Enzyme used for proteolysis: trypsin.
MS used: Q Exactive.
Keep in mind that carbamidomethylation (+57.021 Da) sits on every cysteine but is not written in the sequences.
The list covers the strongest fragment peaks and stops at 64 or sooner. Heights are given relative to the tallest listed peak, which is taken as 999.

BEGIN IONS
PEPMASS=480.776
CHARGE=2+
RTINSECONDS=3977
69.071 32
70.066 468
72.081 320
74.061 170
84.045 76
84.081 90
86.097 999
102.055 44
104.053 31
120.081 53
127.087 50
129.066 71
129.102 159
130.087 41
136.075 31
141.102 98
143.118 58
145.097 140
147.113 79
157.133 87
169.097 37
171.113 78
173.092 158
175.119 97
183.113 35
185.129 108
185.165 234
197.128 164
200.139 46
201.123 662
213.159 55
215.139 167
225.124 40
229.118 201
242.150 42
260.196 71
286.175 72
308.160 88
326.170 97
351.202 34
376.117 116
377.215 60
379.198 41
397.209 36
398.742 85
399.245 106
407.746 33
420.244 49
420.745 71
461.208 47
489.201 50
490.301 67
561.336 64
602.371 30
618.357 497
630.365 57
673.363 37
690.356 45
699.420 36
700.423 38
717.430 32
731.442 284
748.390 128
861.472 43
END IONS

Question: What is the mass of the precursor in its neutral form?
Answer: 959.537 Da, from (m/z − 1.00728) × 2.

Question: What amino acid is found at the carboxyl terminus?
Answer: K = lysine.

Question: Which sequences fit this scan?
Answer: VLMEDILK
Match confidence: 0.95

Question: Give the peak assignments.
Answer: 72.081 (imm. V), 84.045 (imm. E-H2O), 84.081 (imm. K-NH3), 86.097 (imm. L/I), 102.055 (imm. E), 104.053 (imm. M), 129.102 (y1-H2O), 130.087 (y1-NH3), 147.113 (y1), 185.165 (a2), 213.159 (b2), 260.196 (y2), 376.117 (internal MED), 489.201 (internal LMED), 748.390 (y6), 861.472 (y7)
Probably mixed in: DIIGALTTR (2+), giving 175.119 (y1), 229.118 (b2), 377.215 (y3), 490.301 (y4), 561.336 (y5), 618.357 (y6), 731.442 (y7)